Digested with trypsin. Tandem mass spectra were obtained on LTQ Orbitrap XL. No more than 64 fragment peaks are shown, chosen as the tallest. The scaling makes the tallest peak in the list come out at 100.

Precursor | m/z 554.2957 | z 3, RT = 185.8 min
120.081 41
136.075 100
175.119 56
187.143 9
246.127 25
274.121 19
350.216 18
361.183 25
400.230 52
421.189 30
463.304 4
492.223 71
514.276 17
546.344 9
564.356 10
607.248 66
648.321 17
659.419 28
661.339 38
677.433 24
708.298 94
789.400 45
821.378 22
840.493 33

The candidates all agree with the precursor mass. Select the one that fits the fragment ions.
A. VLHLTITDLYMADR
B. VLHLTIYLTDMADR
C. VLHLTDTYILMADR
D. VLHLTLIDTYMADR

Choice B, VLHLTIYLTDMADR. Matched b and y ions: 7 for A, 11 for B, 6 for C and 7 for D.

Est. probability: 0.99
Annotation:
- 136.075: immonium Y
- 708.298: y6
- 492.223: y4
- 607.248: y5
- 175.119: y1
- 840.493: b7
- 659.419: b6-H2O
- 361.183: y3
- 677.433: b6
- 821.378: y7
- 350.216: b3
- 564.356: b5
- 546.344: b5-H2O
- 463.304: b4